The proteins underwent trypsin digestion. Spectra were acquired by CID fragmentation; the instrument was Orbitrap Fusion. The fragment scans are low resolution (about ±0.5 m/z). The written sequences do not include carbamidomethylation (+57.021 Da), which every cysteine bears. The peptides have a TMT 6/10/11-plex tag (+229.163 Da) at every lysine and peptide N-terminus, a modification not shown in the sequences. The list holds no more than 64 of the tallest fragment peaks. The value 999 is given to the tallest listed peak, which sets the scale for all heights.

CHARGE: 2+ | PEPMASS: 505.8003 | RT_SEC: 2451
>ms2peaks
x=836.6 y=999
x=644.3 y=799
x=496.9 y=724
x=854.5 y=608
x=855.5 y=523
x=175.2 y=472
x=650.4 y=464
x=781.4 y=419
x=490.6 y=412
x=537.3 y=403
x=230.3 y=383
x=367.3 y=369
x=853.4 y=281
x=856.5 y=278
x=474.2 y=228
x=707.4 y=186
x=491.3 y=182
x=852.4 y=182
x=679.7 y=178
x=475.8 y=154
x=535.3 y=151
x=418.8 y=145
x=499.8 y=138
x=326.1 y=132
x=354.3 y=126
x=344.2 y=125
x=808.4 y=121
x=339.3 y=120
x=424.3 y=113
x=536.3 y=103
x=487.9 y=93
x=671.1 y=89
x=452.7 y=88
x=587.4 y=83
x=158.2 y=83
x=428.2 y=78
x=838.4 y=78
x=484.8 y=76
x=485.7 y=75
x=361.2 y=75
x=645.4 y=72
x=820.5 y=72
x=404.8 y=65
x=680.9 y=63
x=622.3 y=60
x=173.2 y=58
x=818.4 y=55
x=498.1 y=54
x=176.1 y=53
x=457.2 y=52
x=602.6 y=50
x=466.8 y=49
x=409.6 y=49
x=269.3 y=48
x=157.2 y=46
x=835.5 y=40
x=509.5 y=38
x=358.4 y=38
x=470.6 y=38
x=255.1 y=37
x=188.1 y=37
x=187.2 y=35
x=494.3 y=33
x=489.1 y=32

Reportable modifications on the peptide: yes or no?
No, there is none to report.

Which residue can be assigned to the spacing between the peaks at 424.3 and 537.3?
The separation is 113.0, consistent with leucine or isoleucine (L/I) at residue mass 113.1.

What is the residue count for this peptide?
Residue count: 7.

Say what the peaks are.
157.2 -> y1-H2O; 158.2 -> y1-NH3; 175.2 -> y1; 339.3 -> a1; 344.2 -> y3-NH3; 354.3 -> b5++; 361.2 -> y3; 367.3 -> b1; 418.8 -> b6++; 424.3 -> b2; 457.2 -> y4-NH3; 474.2 -> y4; 496.9 -> prec-H2O++; 509.5 -> a3; 537.3 -> b3; 587.4 -> y5; 644.3 -> y6; 645.4 -> y6 M+1; 650.4 -> b4; 707.4 -> b5; 818.4 -> b6-H2O; 836.6 -> b6

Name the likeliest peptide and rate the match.
  HGLLGER (confidence 99%)

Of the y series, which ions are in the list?
y1, y3, y4, y5 and y6.

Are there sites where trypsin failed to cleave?
None present.